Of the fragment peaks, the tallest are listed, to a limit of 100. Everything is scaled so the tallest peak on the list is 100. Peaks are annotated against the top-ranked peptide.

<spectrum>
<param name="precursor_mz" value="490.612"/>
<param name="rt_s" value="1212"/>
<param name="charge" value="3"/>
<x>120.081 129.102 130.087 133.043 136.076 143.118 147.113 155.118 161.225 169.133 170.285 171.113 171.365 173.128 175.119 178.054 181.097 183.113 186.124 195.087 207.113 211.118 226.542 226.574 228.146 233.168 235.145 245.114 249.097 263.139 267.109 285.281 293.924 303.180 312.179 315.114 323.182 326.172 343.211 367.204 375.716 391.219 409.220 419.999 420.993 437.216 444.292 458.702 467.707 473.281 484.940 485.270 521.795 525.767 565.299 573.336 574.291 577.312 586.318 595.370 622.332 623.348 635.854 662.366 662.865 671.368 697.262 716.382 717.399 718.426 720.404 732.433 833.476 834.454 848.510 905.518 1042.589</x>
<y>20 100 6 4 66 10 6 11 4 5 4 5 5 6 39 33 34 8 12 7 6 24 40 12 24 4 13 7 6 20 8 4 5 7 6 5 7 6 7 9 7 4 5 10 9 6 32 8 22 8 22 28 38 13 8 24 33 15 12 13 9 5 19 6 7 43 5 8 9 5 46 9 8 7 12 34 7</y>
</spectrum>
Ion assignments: 720.404 y6+, 671.368 y12++, 175.119 y1+, 521.795 y9++, 905.518 y8+, 444.292 y4+, 485.270 prec-NH3+++ isotope, 573.336 y5+, 484.940 prec-NH3+++, 120.081 F immonium, 635.854 y11++, 577.312 y10-H2O++, 848.510 y7+, 586.318 y10++, 622.332 b6+, 367.204 b7-NH3++, 183.113 b2-NH3+, 662.865 y12-H2O++ isotope, 375.716 b7++, 1042.589 y9+, 323.182 internal-HGK, 662.366 y12-H2O++, 437.216 internal-AVEH
Assignment: KAVEHGKFEGLVR [0.99]
Mods: none; Elemental formula: C66H108N20O18; Calculated monoisotopic mass: 1468.8150 Da; Bonds covered: 10 of 12; Protein: Methylthioribose-1-phosphate isomerase (mtnA, H9U9M0); Position in protein: 116-128; Taxon: Fervidobacterium pennivorans

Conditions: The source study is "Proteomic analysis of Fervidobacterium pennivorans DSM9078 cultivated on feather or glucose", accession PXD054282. Sample: Fervidobacterium pennivorans DSM 9078. Cleaved with trypsin. Mass spectrometer used: Orbitrap Exploris 480.